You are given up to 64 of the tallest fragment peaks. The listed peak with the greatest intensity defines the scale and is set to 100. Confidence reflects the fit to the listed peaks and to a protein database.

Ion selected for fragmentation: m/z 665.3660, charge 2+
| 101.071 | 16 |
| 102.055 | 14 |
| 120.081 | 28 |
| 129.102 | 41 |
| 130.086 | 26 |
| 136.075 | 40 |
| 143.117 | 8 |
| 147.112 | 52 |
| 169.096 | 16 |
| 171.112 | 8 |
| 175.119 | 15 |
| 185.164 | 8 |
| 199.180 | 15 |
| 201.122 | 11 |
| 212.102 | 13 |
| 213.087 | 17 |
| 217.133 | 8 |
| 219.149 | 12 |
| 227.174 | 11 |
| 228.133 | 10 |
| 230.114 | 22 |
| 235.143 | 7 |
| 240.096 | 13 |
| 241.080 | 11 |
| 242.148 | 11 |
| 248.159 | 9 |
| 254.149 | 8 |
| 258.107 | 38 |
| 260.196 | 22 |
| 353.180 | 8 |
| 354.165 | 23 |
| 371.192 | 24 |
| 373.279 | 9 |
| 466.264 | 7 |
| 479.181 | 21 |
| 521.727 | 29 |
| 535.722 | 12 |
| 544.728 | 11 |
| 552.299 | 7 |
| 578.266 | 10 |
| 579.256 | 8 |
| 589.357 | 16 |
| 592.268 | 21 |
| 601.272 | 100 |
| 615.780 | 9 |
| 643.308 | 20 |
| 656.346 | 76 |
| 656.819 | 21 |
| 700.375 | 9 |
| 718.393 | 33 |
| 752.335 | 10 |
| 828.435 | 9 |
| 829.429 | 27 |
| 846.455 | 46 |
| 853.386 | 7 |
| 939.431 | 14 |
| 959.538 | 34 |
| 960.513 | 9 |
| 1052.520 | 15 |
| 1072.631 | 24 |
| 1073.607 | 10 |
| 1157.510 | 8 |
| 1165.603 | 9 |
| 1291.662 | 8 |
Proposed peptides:
- QELLQESEILK: near certain
PTMs: none
Molecular formula: C58H100N14O21
Mass error: -1.0 ppm
Explained intensity: 49%
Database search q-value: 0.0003
Neutral mass: 1328.717 Da
Residues whose order the peaks leave open: Q1-E2, S7-E8
Matched peaks: a1 101.071 | E immonium 102.055 | y1-H2O 129.102 | y1-NH3 130.086 | y1 147.112 | int LL-CO 199.180 | int LL 227.174 | a2 230.114 | b2-H2O 240.096 | b2-NH3 241.080 | int LQ 242.148 | b2 258.107 | y2 260.196 | b3-H2O 353.180 | b3-NH3 354.165 | b3 371.192 | y3 373.279 | b4-H2O 466.264 | y5 589.357 | y6 718.393 | y7-H2O 828.435 | y7-NH3 829.429 | y7 846.455 | b8-H2O 939.431 | y8 959.538 | b9-H2O 1052.520 | y9 1072.631 | b10-H2O 1165.603

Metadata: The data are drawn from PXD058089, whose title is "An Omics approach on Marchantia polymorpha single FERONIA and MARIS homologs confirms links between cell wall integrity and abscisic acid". Species: Marchantia polymorpha. The sample: run type: fraction series; material: thallus with rhizoids; pooled conditions: Tak-1, Tak-2, Mpfer-1, Mpmri-1; extract: strong cation exchange fractionation; fraction: SCX fraction 5. Protease: trypsin. How were the spectra acquired? On Q Exactive Plus, using HCD.